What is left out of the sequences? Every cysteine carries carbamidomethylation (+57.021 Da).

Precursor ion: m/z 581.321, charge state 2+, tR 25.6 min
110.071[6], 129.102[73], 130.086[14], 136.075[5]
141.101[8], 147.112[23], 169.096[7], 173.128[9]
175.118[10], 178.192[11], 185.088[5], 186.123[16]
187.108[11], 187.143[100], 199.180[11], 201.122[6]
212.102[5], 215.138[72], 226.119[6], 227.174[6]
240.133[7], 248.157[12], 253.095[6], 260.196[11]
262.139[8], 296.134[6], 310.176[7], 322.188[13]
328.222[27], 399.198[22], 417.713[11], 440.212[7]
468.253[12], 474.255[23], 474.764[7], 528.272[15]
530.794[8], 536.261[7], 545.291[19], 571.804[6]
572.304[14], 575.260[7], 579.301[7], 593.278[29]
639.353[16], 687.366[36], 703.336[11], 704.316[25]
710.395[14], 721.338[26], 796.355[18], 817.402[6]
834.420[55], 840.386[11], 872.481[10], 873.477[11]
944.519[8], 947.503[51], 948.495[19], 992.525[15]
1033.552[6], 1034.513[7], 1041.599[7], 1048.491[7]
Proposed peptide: TLLLQGHHDK (0.99)
Mods: none
Elemental formula: C51H84N16O15
Calculated monoisotopic mass: 1160.6302 Da
Share of listed intensity explained: 57%
Cleavages seen: 9 of 9
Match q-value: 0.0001
Observed mass: 1160.627 Da
Order not fixed by the main ion series: none
Peak annotations:
147.112: y1
262.139: y2
399.198: y3
536.261: y4
593.278: y5
721.338: y6
834.420: y7
417.713: y7^2
947.503: y8
474.255: y8^2
530.794: y9^2
215.138: b2
328.222: b3
129.102: y1-H2O
130.086: y1-NH3
704.316: y6-NH3
187.143: a2
199.180: internal-LL-CO
227.174: internal-LL
253.095: internal-HD
110.071: imm. H
Another precursor seems to contribute: APGPQAGPGPGVR (2+, m/z 580.81): b2 169.096, y1 175.118, b3 226.119, y7 639.353, y8 710.395, y11 992.525

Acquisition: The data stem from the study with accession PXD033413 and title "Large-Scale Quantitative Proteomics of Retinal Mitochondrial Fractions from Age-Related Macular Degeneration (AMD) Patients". Material from Homo sapiens was analysed. The sample: material: retinal pigment epithelium, organelle-enriched fraction; clinical group: no AMD (Minnesota Grading System stage 1). Peptides were produced with trypsin as the protease. Spectra from Orbitrap Fusion Lumos.